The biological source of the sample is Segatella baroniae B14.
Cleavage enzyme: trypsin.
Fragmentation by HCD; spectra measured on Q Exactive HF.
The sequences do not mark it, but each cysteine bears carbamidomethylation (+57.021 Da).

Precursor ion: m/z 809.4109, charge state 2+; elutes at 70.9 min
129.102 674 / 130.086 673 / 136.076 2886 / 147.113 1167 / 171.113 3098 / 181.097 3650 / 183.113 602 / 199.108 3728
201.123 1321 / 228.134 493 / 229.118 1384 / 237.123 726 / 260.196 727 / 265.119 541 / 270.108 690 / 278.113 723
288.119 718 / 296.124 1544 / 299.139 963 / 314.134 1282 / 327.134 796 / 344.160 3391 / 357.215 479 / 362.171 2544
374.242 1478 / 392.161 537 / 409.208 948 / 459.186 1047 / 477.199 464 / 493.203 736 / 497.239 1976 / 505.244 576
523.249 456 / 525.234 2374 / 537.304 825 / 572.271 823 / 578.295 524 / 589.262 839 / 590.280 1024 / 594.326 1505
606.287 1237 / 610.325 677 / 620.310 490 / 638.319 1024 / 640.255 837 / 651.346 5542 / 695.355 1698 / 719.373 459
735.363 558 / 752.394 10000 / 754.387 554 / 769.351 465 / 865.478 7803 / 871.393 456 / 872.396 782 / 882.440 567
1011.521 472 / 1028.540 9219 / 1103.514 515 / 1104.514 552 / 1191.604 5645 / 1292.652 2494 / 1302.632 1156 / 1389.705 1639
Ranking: {"IDPTYYLTGGYNIK": "confident"}
Mods: none
Calculated mass: 1616.8086 Da
Matched intensity: 84%
Backbone bonds with an ion: 12 of 13
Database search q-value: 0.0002
Protein: Putative membrane protein (PBR_2309, D8DU44)
Precursor neutral mass: 1616.807 Da
Residues the ladder does not order: I1-D2
Annotation: 129.102 y1-18, 130.086 y1-17, 136.076 imm Y, 147.113 y1, 171.113 int. PT-28, 181.097 int. PT-18, 199.108 int. PT, 201.123 a2, 228.134 int. NI, 229.118 b2, 237.123 int. TY-28, 260.196 y2, 265.119 int. TY, 278.113 int. YN, 296.124 int. DPT-18, 299.139 int. YY-28, 314.134 int. DPT, 327.134 int. YY, 344.160 int. PTY-18, 357.215 y3-17, 362.171 int. PTY, 374.242 y3, 409.208 b4-18, 477.199 int. DPTY, 525.234 int. PTYY, 537.304 y4, 572.271 b5-18, 590.280 b5, 594.326 y5, 638.319 y11-17^2, 651.346 y6, 695.355 y12^2, 735.363 y7-17, 752.394 y7, 865.478 y8, 1011.521 y9-17, 1028.540 y9, 1191.604 y10, 1292.652 y11, 1389.705 y12